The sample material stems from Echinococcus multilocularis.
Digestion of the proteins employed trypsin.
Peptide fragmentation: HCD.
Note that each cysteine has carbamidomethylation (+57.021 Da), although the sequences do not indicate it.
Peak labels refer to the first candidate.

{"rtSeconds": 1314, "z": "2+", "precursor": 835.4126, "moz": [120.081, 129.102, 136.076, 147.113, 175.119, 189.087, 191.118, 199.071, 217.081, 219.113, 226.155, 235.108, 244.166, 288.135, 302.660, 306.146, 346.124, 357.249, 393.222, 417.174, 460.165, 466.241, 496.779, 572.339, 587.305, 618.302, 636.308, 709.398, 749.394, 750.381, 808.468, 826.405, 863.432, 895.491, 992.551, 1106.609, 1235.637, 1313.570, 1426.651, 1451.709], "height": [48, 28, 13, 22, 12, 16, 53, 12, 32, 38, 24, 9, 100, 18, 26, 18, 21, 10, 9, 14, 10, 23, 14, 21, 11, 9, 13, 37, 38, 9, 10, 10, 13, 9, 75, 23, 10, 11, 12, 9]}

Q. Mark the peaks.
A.
y1: 147.113
y2: 244.166
y3: 357.249
y5: 572.339
y6: 709.398
y7: 808.468
y8: 895.491
y9: 992.551
y9^2+: 496.779
y11: 1235.637
y13: 1451.709
b2: 219.113
b3: 306.146
b12: 1313.570
b13: 1426.651
y1-H2O: 129.102
y2-H2O: 226.155
b3-H2O: 288.135
b4-H2O: 417.174
a2: 191.118
p-H2O^2+: 826.405
SE-CO internal: 189.087
SE-H2O internal: 199.071
SE internal: 217.081
FS internal: 235.108
SEE internal: 346.124
SEEN internal: 460.165
HSQL internal: 466.241
PSVHSQ internal: 636.308
imm. F: 120.081

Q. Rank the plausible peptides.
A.
  AFSEENPSVHSQLPK | confident, 99%

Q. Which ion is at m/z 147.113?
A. The ion at m/z 147.113 is y1, corresponding to the last residue (K), charge 1+.

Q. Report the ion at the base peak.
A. Peak m/z 244.166 -> y2: the last 2 residues (PK), charge 1+.

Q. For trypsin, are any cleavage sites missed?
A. It has none.

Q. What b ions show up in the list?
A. b2, b3, b12 and b13.